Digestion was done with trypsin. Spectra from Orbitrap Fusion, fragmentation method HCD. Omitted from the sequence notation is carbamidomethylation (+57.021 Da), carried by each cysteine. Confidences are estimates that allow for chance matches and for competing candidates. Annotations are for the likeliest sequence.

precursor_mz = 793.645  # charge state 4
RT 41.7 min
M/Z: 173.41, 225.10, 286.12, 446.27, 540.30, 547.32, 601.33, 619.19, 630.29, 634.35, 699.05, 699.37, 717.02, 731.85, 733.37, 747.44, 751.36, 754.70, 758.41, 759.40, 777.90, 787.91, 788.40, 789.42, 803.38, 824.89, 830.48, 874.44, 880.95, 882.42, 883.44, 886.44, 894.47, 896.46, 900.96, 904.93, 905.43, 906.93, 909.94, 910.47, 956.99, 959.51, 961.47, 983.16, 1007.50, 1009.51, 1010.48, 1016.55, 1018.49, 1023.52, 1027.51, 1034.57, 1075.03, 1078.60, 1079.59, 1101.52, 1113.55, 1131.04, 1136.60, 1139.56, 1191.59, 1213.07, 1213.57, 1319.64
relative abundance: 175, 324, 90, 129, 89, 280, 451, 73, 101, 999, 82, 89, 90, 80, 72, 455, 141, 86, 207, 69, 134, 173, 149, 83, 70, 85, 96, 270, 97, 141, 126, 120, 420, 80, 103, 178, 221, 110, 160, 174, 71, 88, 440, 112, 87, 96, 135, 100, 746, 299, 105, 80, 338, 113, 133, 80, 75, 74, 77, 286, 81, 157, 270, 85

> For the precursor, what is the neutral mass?
3170.551 Da, calculated as (m/z − 1.00728) × 4.

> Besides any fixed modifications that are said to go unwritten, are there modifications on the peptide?
Yes. Modification(s): oxidation on M22.

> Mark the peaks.
446.27 = y4; 547.32 = y5 +T; 634.35 = y6 +S; 747.44 = y7 +I; 894.47 = y8 +M(ox); 1023.52 = y9 +E; 1136.60 = y10 +I; 956.99 = y17^2; 983.16 = y27^3; 225.10 = b2 +SH; 751.36 = b8; 882.42 = b9 +M; 630.29 = b12^2 +FET; 904.93 = b17^2; 961.47 = b18^2 +I; 1018.49 = b19^2 +N; 1075.03 = b20^2 +I; 717.02 = b20^3; 1139.56 = b21^2 +E; 1213.07 = b22^2 +M(ox); 830.48 = y8-64; 733.37 = b8-18; 1131.04 = b21-17^2; 905.43 = b17^2 iso1; 1213.57 = b22^2 iso1

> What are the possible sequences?
SHPGVTATMFETLANHNINIEM(ox)ISTSAIR
Confidence: 99%
Other contenders: none

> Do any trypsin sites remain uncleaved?
None were missed.

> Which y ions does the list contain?
y4, y5, y6, y7, y8, y9, y10, y17 and y27.